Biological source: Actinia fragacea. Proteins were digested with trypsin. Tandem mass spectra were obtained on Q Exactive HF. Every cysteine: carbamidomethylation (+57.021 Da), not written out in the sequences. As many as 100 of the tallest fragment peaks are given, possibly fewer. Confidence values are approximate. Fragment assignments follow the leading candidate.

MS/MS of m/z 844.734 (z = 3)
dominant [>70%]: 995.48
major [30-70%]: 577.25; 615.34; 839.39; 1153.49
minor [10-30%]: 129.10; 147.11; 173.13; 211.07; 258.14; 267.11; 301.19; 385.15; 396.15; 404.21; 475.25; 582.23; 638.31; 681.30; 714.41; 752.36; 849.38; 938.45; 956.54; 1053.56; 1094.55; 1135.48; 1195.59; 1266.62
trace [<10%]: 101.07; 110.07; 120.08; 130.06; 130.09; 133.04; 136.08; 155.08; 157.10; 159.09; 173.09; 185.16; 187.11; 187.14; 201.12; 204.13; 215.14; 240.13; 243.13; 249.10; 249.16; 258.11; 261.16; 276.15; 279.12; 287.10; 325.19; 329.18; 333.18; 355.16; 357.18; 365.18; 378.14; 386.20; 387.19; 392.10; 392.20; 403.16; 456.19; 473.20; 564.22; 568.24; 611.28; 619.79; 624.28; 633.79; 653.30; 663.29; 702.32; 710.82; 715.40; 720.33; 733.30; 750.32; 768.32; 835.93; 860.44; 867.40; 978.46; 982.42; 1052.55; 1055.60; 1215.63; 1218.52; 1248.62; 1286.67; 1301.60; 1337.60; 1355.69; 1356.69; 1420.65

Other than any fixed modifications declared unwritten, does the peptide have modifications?
The answer is no.

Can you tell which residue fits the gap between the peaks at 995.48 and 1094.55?
The spacing comes out at 99.07. That corresponds to valine (V), residue mass 99.07.

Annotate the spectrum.
  101.07 imm(Q)
  110.07 imm(H)
  129.10 y1-H2O
  130.09 y1-NH3
  136.08 imm(Y)
  147.11 y1
  155.08 int(AT-H2O)
  157.10 int(VG)
  159.09 imm(W)
  173.09 int(AT)
  173.13 int(TV-CO)
  187.11 int(VS)
  201.12 int(TV)
  249.10 b2-H2O
  258.11 int(QE)
  258.14 y2-H2O
  267.11 b2
  276.15 y2
  287.10 int(DNG)
  329.18 int(ATVG)
  378.14 b3-H2O
  386.20 y3-H2O
  387.19 y3-NH3
  396.15 b3
  404.21 y3
  475.25 y4
  564.22 b4-H2O
  568.24 b10-H2O++
  577.25 b10++
  582.23 b4
  633.79 b11++
  638.31 y5
  653.30 a5
  663.29 b5-H2O
  681.30 b5
  710.82 b13-H2O++
  750.32 b6-H2O
  752.36 y6
  839.39 y7
  849.38 b7-H2O
  867.40 b7
  938.45 y8
  978.46 y9-NH3
  982.42 b8
  995.48 y9
  1094.55 y10
  1135.48 b10-H2O
  1153.49 b10
  1195.59 y11
  1248.62 y12-H2O
  1266.62 y12
  1337.60 b12
  1420.65 b13-H2O

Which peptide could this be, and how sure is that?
{"EHEWVSVDNGIATVGVSNYAQEK": "99%"}